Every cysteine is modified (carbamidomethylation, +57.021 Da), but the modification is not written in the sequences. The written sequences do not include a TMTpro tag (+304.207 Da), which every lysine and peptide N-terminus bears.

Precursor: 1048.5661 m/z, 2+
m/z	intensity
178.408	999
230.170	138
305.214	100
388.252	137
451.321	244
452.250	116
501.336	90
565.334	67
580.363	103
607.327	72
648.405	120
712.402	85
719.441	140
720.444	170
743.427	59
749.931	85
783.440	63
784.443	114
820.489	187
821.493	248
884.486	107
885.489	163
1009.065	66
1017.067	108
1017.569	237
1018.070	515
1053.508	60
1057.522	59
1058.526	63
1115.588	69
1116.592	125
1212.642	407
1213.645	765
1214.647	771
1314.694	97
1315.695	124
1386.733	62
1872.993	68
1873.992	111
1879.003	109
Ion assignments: 451.321 y1, 580.363 y2, 743.427 y3, 1115.588 y7, 1212.642 y8, 452.250 b1, 565.334 b2, 712.402 b3, 783.440 b4, 884.486 b5, 501.336 b2-CH4SO, 648.405 b3-CH4SO, 719.441 b4-CH4SO, 820.489 b5-CH4SO, 305.214 cleaved tag
Possible identities:
1. M[Oxidation]LFATPPSSTYEK | almost certain
Formula: C83[13C]14H152N16[15N]4O28S; Error: +0.9 ppm; Bond coverage: 9 of 12; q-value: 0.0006; Protein: Regulator of microtubule dynamics protein 1 (RMDN1, Q96DB5); Organism: Homo sapiens; Measured neutral mass: 2095.118 Da; Residues whose order the peaks leave open: P7-T10

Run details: Taxon: Homo sapiens. Sample conditions: strain: HCT116; material: cell lysate; extract: soluble fraction after 48-58 °C heat gradient; multiplexed treatments: water control, O-acetyl-ADP-ribose, ADP-ribose, nicotinamide, NAD, AMP (1 mM each). Proteolysis was carried out with trypsin. Run on Orbitrap Fusion Lumos, fragmented with HCD.